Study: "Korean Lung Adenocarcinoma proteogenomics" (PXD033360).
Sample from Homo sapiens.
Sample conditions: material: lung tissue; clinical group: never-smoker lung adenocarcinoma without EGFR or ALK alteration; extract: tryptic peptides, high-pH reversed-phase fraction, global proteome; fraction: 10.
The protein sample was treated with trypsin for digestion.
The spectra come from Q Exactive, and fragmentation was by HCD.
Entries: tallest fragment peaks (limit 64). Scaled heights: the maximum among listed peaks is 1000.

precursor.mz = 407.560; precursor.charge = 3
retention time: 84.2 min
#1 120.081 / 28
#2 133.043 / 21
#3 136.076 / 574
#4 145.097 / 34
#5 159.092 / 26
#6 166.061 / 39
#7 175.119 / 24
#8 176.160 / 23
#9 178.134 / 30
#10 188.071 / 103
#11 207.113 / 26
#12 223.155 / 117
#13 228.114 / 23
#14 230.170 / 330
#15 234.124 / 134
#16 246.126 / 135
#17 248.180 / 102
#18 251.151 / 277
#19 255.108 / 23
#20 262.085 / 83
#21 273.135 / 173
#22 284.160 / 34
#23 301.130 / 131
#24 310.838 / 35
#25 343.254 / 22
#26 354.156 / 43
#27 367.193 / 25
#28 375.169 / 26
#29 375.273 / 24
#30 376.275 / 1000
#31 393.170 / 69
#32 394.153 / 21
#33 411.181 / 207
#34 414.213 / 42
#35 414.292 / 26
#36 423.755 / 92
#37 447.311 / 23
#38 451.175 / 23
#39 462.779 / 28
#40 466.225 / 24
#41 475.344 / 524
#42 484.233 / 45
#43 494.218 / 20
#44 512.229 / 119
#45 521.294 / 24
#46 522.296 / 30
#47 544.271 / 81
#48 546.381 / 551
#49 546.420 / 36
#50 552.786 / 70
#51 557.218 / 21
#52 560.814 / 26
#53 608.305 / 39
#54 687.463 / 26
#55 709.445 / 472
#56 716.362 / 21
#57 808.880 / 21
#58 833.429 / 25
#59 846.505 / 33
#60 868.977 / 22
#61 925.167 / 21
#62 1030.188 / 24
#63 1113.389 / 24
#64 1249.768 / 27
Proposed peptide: TC[Carbamidomethyl]LHYAVK[TMT6plex] - 99%
Theoretical neutral mass: 1219.6586 Da
Intensity explained: 74%
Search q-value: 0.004
Protein's organism: Homo sapiens
Measured neutral mass: 1219.658 Da
Matched peaks:
376.275 → y1
136.076 → Imm-Y
546.381 → y3
475.344 → y2
709.445 → y4
230.170 → cleaved tag
251.151 → internal LH
411.181 → internal C[Carbamidomethyl]LH
273.135 → internal HY-CO
301.130 → internal HY
512.229 → b4
223.155 → internal LH-CO
423.755 → y5 2+
262.085 → b2
484.233 → a4
414.213 → internal LHY
846.505 → y5
375.169 → b3
133.043 → Imm-C(cam)
494.218 → b4-H2O